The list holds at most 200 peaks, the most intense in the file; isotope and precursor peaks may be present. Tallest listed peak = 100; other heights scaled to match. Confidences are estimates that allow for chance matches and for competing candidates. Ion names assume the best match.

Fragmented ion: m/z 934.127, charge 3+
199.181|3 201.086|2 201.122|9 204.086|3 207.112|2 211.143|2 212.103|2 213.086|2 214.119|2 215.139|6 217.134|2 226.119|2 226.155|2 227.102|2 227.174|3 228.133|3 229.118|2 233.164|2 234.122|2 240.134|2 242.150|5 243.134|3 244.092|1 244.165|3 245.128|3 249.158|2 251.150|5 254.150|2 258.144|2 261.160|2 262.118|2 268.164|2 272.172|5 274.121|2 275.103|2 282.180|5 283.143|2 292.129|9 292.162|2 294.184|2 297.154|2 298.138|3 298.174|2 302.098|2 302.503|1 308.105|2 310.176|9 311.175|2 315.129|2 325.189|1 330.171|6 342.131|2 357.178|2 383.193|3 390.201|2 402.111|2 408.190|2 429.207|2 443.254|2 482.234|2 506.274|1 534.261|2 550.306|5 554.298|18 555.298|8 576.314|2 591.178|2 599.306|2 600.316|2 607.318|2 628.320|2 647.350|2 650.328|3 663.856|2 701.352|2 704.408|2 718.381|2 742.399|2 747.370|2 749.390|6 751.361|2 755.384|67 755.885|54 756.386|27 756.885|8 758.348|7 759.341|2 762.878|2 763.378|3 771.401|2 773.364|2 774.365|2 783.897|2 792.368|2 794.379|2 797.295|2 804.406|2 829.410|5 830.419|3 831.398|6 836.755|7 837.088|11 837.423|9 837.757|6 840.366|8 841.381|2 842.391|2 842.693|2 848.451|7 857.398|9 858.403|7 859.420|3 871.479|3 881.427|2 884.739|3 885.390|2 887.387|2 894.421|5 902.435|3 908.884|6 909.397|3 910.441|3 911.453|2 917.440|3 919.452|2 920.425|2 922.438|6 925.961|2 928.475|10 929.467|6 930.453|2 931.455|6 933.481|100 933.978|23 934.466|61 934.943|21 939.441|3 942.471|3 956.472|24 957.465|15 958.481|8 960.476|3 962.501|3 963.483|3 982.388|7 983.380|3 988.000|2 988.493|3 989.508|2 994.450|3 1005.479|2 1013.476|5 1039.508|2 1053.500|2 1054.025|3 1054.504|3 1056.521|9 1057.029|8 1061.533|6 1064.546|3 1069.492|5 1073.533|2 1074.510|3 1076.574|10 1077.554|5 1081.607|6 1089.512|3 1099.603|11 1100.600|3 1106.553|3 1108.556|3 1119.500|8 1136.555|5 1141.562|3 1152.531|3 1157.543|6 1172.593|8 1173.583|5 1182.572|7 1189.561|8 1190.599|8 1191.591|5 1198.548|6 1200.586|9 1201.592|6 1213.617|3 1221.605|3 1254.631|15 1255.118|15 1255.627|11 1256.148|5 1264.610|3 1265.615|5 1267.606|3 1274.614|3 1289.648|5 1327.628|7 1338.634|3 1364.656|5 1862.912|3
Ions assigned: y5 (650.33), y6 +V (749.39), y7 +V (848.45), y9 +DI (1076.57), y10 +H (1213.62), y10^2+ (607.32), y11^2+ +I (663.86), y16^2+ (931.46), y17^2+ +I (988.00), y18^2+ +H (1056.52), y20^2+ +AV (1141.56), y21^3+ +E (804.41), y22^2+ +P (1254.63), y22^3+ (836.76), b2 +YQ (292.13), b10 (1172.59), y16-18^2+ (922.44), b2-18 (274.12), b2-17 (275.10), y22^3+ iso1 (837.09), y22^3+ iso2 (837.42), y22^3+ iso3 (837.76), y17^2+ iso1 (988.49), y18^2+ iso1 (1057.03)
Peptide call: YQPEAVHIAYGEDIHDIVVTWSTR at M+1
Certainty: 75%

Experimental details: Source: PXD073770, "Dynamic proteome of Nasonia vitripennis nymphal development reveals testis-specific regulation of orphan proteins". The sample comes from Nasonia vitripennis. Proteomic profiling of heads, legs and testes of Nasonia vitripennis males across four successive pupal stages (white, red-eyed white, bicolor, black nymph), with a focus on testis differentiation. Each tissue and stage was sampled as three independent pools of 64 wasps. Digestion: trypsin. The measurements were made on Q Exactive HF.